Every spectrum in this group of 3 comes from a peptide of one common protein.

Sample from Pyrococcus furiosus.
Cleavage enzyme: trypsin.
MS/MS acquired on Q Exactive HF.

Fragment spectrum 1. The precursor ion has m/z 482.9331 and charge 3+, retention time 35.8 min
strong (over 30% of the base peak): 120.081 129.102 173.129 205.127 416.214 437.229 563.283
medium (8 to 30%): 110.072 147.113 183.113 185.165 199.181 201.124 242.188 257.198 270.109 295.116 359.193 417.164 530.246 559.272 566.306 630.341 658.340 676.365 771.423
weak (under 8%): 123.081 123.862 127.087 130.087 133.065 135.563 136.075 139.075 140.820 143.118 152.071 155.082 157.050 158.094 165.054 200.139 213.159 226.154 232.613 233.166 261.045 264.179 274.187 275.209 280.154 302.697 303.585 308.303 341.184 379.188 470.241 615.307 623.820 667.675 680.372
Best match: KLDSDVIIFGPDK 99%
Fragment matches: y1 (147.11); y3 (359.19); y4 (416.21); y5 (563.28); y6 (676.37); b2 (242.19); b5 (559.27); b6 (658.34); b7 (771.42); y1-H2O (129.10); y1-NH3 (130.09); y3-H2O (341.18); a6 (630.34); GPD internal (270.11); DSDV internal (417.16); Imm-F (120.08)

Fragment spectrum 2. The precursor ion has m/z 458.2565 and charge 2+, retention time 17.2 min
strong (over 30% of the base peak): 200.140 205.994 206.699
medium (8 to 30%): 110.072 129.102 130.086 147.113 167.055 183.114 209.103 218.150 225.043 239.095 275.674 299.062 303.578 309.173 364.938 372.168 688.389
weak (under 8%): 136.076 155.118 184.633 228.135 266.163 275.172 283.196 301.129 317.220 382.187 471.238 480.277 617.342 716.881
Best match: NLAHYVAK 99%
Fragment matches: y1 (147.11); y2 (218.15); y3 (317.22); y4 (480.28); y5 (617.34); y5^2 (309.17); b2 (228.14); y1-H2O (129.10); y1-NH3 (130.09); a2 (200.14); AHY internal (372.17); AHYV internal (471.24); Imm-H (110.07); Imm-Y (136.08)

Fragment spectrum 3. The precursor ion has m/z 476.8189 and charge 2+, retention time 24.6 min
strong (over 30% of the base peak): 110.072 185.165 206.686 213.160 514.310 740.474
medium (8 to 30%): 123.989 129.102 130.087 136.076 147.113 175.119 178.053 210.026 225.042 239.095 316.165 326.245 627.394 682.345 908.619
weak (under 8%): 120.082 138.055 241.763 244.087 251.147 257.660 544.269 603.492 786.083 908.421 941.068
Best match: IVLIPNKR 99%
Fragment matches: y1 (175.12); y4 (514.31); y4^2 (257.66); y5 (627.39); y6 (740.47); b2 (213.16); b3 (326.25); a2 (185.17)

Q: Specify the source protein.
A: Quinolinate synthase (nadA, Q8TZL3).

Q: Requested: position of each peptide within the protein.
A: IVLIPNKR (77-84), KLDSDVIIFGPDK (139-151), NLAHYVAK (152-159).

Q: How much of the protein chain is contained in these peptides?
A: Sequence coverage: 29/303 residues, 10%.